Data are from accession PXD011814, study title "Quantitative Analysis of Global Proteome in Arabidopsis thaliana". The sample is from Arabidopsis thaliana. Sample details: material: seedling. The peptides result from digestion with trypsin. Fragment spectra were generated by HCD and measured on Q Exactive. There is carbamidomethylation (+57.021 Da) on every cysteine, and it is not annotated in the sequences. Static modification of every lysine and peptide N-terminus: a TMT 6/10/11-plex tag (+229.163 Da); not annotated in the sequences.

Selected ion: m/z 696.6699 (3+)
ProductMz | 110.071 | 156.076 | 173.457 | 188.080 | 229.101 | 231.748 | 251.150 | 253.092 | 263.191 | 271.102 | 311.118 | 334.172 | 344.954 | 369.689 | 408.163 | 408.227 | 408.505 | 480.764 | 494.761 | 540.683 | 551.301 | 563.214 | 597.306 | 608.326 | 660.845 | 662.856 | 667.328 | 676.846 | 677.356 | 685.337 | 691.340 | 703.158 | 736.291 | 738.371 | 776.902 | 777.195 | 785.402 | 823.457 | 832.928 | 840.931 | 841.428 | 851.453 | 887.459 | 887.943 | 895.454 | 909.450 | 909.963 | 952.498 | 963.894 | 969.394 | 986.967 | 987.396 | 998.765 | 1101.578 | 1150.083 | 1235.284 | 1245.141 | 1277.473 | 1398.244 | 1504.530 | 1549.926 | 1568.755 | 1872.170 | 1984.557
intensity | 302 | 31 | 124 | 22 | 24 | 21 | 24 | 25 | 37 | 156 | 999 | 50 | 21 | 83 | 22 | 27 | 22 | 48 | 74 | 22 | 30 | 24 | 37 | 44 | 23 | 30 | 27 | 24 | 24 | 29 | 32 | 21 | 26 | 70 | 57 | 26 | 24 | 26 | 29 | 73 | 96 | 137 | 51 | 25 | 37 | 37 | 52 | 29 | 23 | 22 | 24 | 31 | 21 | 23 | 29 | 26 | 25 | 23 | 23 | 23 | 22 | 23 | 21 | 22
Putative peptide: NHEGALHLNHAEQHHD (99%)
Modified residues: only the fixed ones
Molecular formula: C85[13C]4H131N30[15N]O28
Monoisotopic mass: 2086.9884 Da
Mass error: -0.3 ppm
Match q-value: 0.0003
Neutral mass: 2086.988 Da
Labelled peaks:
y2: 271.10
y3: 408.16
y6: 736.29
y8: 987.40
b4: 667.33
b4²⁺: 334.17
b5: 738.37
b5²⁺: 369.69
b6: 851.45
b7²⁺: 494.76
b8: 1101.58
b8²⁺: 551.30
b9²⁺: 608.33
b10²⁺: 676.85
b12²⁺: 776.90
b13²⁺: 840.93
b14²⁺: 909.45
y2-H2O: 253.09
y8-H2O: 969.39
a6: 823.46
immonium H: 110.07
b13²⁺ isotope: 841.43